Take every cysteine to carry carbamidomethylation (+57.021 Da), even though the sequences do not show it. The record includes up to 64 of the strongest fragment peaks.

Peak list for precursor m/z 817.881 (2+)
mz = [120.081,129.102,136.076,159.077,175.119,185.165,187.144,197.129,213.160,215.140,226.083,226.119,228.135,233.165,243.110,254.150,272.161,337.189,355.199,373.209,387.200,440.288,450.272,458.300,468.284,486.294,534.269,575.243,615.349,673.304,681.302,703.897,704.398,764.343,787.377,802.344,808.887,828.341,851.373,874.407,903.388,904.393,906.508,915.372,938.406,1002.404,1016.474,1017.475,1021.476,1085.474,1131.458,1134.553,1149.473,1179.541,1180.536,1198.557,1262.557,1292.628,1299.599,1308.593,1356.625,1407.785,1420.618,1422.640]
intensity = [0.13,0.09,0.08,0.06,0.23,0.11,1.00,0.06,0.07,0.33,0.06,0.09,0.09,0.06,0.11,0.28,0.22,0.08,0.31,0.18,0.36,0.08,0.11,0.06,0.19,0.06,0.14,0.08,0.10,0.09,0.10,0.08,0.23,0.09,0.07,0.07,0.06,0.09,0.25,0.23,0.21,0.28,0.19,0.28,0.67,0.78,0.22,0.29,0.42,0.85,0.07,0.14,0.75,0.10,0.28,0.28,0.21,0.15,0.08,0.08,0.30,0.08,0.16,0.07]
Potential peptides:
1. TLGTLFSSM(ox)M(ox)FPDR 99%
Chemical formula: C71H111N17O23S2
Monoisotopic mass: 1633.7480 Da
Explained intensity: 67%
Bonds covered: 11 of 13
From protein: Protoporphyrinogen oxidase (KIW84_035326, A0A9D4Y5T2)
Location: 368-381
Observed mass: 1633.747 Da
Stretches of unproven order: T1-L2, P12-D13
Peak annotations:
- 187.14: a2
- 1085.47: y9-CH4SO
- 1002.40: y8
- 1149.47: y9
- 938.41: y8-CH4SO
- 387.20: y3
- 215.14: b2
- 355.20: b4-H2O
- 1356.63: y12-CH4SO
- 1198.56: y10-CH4SO
- 254.15: b3-H2O
- 915.37: y7
- 851.37: y7-CH4SO
- 175.12: y1
- 272.16: b3
- 1262.56: y10
- 468.28: b5-H2O
- 373.21: b4
- 1420.62: y12
- 534.27: y4
- 120.08: imm F
- 681.30: y5
- 615.35: b6-H2O
- 828.34: y6
- 673.30: y11-H2O++
- 764.34: y6-CH4SO
- 575.24: y9++
- 1299.60: y11-CH4SO
- 1131.46: y9-H2O
- 458.30: a5
- 486.29: b5
- 159.08: GT internal
- 197.13: b2-H2O

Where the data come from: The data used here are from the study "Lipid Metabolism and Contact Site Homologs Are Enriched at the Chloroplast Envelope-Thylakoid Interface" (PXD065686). The biological material was derived from Lathyrus oleraceus. Recorded for this sample: material: chloroplast membrane fraction; extract: sucrose gradient membrane fraction, in-gel tryptic digest. Proteolysis: trypsin. Note that the instrument was Orbitrap Eclipse.